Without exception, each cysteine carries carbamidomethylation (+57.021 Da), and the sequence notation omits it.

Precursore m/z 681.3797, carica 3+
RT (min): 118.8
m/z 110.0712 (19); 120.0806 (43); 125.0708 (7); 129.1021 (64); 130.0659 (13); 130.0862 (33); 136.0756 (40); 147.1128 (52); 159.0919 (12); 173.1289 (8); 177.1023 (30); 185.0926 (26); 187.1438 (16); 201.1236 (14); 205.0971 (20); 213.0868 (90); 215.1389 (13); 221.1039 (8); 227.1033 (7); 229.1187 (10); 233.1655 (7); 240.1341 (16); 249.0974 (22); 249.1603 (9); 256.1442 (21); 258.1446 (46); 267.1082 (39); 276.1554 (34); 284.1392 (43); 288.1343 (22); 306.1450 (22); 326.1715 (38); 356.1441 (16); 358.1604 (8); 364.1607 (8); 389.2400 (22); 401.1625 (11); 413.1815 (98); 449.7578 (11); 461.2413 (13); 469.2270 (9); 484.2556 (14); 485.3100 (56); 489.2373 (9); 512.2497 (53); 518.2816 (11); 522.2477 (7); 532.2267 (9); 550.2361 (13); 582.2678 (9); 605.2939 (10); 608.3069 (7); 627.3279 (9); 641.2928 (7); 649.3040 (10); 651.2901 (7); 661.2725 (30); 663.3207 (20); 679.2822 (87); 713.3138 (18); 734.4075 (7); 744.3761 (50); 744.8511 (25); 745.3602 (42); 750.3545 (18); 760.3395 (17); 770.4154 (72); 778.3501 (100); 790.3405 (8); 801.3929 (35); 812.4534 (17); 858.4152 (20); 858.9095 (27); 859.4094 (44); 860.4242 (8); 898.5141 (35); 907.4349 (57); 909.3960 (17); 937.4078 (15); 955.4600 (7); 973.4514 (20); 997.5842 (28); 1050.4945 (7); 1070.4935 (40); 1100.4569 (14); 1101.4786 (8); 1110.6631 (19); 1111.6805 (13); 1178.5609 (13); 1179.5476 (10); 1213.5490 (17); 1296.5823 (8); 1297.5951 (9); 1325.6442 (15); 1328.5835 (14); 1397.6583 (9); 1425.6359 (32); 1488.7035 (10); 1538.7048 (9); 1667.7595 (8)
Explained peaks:
mz,ion
770.4154,y7+
898.5141,y8+
449.7578,y8++
997.5842,y9+
1110.6631,y10+
734.4075,y13++
812.4534,y15++
205.0971,b2+
306.1450,b3+
288.1343,b3-H2O+
177.1023,a2+
120.0806,imm(F)
Assignment: GFTLGVEDILVKPNADVVR
Posterior probability: 0.90
Calculated monoisotopic mass: 2041.1208 Da
Precursor mass error: -1.7 ppm
From protein: DNA-directed RNA polymerase I subunit RPA1 (Polr1a, O35134)
Probably co-isolated: EHPWEVMPDLYFYRDPEEIEK (4+, m/z 681.32): y1+ 147.1128, b2+ 267.1082, y2+ 276.1554, b3+ 364.1607, y3+ 389.2400, y4+ 518.2816, b5+ 679.2822, y6+ 744.3761, b6+ 778.3501, y7+ 859.4094, b7+ 909.3960, y9+ 1178.5609, y10+ 1325.6442, y11+ 1488.7035

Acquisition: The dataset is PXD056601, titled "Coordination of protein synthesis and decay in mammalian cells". In terms of species, the sample is from Mus musculus. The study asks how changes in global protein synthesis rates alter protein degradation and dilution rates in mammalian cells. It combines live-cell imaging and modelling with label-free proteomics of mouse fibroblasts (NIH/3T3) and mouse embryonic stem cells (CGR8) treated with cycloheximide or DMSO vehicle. Peptides were generated by digestion with trypsin. Fragmentation was carried out by HCD, with Orbitrap Exploris 480 as the instrument.